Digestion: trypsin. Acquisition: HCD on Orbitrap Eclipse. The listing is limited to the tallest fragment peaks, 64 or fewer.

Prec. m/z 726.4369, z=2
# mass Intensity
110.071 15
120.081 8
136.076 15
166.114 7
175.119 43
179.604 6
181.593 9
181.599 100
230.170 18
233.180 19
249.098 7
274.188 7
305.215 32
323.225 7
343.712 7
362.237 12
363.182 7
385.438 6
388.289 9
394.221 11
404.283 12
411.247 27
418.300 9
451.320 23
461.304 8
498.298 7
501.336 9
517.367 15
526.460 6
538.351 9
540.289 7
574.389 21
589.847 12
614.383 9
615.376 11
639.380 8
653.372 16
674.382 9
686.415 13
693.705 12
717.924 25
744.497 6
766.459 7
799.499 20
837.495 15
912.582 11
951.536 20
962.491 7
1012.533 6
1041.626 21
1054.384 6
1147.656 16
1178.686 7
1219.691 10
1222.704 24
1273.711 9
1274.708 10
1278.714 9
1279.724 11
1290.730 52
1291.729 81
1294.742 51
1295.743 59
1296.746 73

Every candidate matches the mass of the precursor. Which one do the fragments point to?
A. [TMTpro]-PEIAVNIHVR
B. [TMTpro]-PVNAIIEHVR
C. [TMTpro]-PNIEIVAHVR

B; [TMTpro]-PVNAIIEHVR. Tally of matched b and y ions: 7 for A, 17 for B and 7 for C.

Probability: 99%
Assigned peaks: 110.071 [imm(H)] | 175.119 [y(1)] | 274.188 [y(2)] | 305.215 [whole tag] | 394.221 [y(3)-NH3] | 411.247 [y(3)] | 501.336 [b(2)] | 540.289 [y(4)] | 589.847 [b(8)²⁺] | 615.376 [b(3)] | 639.380 [b(9)²⁺] | 653.372 [y(5)] | 686.415 [b(4)] | 717.924 [prec-NH3²⁺] | 766.459 [y(6)] | 799.499 [b(5)] | 837.495 [y(7)] | 912.582 [b(6)] | 951.536 [y(8)] | 1041.626 [b(7)] | 1178.686 [b(8)]